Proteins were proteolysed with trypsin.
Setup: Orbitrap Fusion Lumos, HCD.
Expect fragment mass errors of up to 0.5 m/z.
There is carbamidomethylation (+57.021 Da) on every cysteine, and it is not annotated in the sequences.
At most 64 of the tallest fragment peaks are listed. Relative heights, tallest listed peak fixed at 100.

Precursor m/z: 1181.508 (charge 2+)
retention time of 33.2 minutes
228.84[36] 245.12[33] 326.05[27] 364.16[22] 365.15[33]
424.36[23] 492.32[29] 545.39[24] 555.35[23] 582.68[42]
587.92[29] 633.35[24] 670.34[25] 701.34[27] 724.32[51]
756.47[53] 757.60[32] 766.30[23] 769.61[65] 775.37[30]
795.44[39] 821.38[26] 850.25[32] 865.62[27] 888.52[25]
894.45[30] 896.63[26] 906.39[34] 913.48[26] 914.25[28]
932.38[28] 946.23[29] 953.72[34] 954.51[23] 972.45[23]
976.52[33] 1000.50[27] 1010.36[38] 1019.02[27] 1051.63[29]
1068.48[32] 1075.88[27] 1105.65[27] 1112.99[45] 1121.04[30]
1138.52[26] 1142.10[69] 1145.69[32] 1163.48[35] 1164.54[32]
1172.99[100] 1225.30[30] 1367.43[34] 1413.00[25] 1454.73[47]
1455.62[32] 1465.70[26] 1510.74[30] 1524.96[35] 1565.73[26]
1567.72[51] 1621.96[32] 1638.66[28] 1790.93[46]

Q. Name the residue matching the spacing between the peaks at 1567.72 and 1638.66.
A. Gap: 70.94 | Match: alanine (A) | Residue mass: 71.04

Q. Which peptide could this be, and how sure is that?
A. MLVAGDHAINDMASDEEDSWR, probability 99%

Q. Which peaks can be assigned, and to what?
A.
* 245.12 = b2
* 326.05 = b3-H2O
* 545.39 = y4-H2O
* 670.34 = b13++
* 724.32 = b7
* 795.44 = b8
* 821.38 = y6
* 888.52 = y15++
* 946.23 = y16++
* 1010.36 = y18++
* 1172.99 = precursor-H2O++
* 1225.30 = y10
* 1454.73 = y12
* 1455.62 = y12 isotope
* 1567.72 = y13
* 1638.66 = y14